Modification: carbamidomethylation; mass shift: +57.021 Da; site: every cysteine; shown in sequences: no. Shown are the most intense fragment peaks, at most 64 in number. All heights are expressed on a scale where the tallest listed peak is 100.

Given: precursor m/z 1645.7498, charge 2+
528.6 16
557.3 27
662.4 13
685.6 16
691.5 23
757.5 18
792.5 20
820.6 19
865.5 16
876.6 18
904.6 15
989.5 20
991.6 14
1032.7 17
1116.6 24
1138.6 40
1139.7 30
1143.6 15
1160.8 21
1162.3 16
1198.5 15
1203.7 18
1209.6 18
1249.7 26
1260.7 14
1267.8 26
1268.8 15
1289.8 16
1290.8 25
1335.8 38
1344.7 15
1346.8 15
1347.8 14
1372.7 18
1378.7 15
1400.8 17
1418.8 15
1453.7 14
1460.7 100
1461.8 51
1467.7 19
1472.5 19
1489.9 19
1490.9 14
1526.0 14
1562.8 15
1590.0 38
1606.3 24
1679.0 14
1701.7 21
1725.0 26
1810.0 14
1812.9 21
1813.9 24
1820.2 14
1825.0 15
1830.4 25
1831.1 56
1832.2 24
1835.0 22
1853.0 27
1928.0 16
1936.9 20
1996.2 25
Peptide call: none found
Neutral mass: 3289.485 Da

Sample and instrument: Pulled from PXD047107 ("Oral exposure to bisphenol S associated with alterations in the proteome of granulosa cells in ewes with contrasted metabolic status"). Biological source: Ovis aries. The sample: strain: Ile-de-France; material: granulosa cells from preovulatory follicles; fraction: gel band 2. Proteolysis was carried out with trypsin. Instrument: LTQ Orbitrap Velos. Fragments were measured at unit resolution, so match them within 0.5 m/z.